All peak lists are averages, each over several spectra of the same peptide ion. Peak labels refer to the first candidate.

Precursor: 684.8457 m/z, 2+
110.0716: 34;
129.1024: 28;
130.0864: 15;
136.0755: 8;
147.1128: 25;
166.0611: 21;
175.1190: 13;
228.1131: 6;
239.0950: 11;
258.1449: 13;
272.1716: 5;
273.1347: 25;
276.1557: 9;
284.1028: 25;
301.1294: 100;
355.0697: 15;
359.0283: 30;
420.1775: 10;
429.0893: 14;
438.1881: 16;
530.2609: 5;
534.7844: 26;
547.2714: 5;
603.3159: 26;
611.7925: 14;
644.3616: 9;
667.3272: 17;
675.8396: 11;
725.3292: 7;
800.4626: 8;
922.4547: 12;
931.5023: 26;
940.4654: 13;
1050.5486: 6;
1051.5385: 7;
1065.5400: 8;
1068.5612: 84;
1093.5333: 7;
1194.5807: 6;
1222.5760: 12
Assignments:
- y1, 147.11
- y2, 276.16
- y6, 644.36
- y7, 800.46
- y8, 931.50
- y9, 1068.56
- y9^2, 534.78
- y10^2, 603.32
- b2, 301.13
- b3, 438.19
- b5, 725.33
- b9, 1093.53
- b9^2, 547.27
- b10, 1222.58
- b10^2, 611.79
- y1-18, 129.10
- y1-17, 130.09
- y2-18, 258.14
- y9-18, 1050.55
- y9-17, 1051.54
- b3-18, 420.18
- a2, 273.13
- a9, 1065.54
- a10, 1194.58
- precursor-18^2, 675.84
- immonium H, 110.07
- immonium Y, 136.08
Leading candidate: YHHMRPASLEK
Confidence in the match: 99%
Molecular formula: C60H93N19O16S; Theoretical neutral mass: 1367.6768 Da; Explained intensity: 75%

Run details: Species sampled: Escherichia coli. Ion dissociation was performed by HCD.